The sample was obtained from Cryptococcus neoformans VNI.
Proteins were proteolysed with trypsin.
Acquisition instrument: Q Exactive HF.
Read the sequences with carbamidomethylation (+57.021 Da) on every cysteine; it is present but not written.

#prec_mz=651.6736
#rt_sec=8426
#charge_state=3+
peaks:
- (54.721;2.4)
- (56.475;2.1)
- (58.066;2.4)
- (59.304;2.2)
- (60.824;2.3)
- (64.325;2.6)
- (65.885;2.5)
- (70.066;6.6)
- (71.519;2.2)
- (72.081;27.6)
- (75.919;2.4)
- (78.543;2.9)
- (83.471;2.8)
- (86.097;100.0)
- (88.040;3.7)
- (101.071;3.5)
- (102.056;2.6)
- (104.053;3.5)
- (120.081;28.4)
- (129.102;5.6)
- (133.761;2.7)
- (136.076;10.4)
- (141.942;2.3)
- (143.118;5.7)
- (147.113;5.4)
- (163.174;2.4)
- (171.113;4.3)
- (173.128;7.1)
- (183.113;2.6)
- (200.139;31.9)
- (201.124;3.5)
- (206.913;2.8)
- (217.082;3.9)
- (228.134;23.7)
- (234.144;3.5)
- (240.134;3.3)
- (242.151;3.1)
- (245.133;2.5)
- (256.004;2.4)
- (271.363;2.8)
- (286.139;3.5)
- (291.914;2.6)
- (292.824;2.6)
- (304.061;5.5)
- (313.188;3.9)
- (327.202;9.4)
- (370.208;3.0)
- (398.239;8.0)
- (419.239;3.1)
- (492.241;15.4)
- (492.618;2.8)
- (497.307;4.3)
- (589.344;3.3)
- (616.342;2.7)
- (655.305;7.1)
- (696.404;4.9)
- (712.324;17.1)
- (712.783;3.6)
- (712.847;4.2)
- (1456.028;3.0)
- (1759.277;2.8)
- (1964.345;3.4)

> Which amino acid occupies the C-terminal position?
Lysine [K].

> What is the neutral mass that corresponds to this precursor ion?
Take the m/z, subtract 1.00728, multiply what remains by 3, and you get 1951.999 Da.

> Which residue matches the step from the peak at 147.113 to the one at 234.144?
A gap of 87.031 fits serine (S), residue mass 87.032.

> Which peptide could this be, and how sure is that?
NIVAVAAGFIDGLGYGSNSK
Estimated confidence: high
Other candidates: none

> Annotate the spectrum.
147.113	y1
234.144	y2
492.241	y5
655.305	y6
712.324	y7
228.134	b2
327.202	b3
398.239	b4
497.307	b5
696.404	b8
129.102	y1-H2O
200.139	a2
143.118	int(VA-CO)
171.113	int(VA)
242.151	int(AVA)
286.139	int(IDG)
313.188	int(AVAA)
72.081	Imm-V
86.097	Imm-L/I
88.040	Imm-D
120.081	Imm-F
136.076	Imm-Y

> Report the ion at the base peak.
Peak m/z 86.097 -> Imm-L/I: the immonium ion of leucine or isoleucine.